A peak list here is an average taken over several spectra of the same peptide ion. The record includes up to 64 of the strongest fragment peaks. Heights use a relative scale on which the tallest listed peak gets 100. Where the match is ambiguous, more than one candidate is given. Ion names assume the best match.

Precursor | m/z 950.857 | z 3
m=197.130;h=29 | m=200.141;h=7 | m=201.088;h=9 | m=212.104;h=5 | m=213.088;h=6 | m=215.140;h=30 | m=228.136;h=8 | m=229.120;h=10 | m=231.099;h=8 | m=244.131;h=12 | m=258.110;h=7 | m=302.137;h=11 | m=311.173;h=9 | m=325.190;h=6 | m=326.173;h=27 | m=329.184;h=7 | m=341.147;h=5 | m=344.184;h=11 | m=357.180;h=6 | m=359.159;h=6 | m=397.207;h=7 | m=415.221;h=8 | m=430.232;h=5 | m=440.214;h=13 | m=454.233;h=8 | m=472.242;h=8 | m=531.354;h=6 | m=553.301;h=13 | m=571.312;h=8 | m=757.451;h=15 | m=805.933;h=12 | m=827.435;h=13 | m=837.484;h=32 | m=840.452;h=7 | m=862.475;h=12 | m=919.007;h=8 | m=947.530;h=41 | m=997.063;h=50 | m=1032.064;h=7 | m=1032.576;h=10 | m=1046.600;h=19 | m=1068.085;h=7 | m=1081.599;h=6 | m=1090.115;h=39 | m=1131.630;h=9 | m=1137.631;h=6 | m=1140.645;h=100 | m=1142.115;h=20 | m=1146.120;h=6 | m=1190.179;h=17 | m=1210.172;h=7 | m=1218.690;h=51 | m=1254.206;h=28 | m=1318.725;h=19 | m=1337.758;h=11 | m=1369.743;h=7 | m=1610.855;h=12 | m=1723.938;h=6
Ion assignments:
531.35	y5
757.45	y7 +PE
1337.76	y12
1610.86	y15 +GTD
805.93	y15 2+
1723.94	y16 +L
862.48	y16 2+
947.53	y18 2+ +GL
997.06	y19 2+ +V
1046.60	y20 2+ +V
1090.12	y21 2+ +S
1140.65	y22 2+ +T
1190.18	y23 2+ +V
1218.69	y24 2+ +G
1254.21	y25 2+ +A
1318.73	y26 2+ +E
215.14	b2 +LT
344.18	b3 +E
415.22	b4 +A
472.24	b5 +G
571.31	b6 +V
200.14	y2-H2O
1081.60	y21-NH3 2+
1131.63	y22-H2O 2+
1210.17	y24-NH3 2+
197.13	b2-H2O
326.17	b3-H2O
397.21	b4-H2O
454.23	b5-H2O
553.30	b6-H2O
840.45	b9-H2O
201.09	int(EA)
213.09	int(TE-H2O)
228.14	int(AGV)
231.10	int(TE)
258.11	int(EAG)
302.14	int(TEA)
329.18	int(AGVT)
357.18	int(EAGV)
359.16	int(TEAG)
Sequence: LTEAGVTSVVGLLGTDSISRHPESLLAK (secure)
PTMs: none
Backbone bonds with an ion: 14 of 27
Species: Escherichia coli

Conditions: Biological source: Escherichia coli. The fragments were produced by HCD.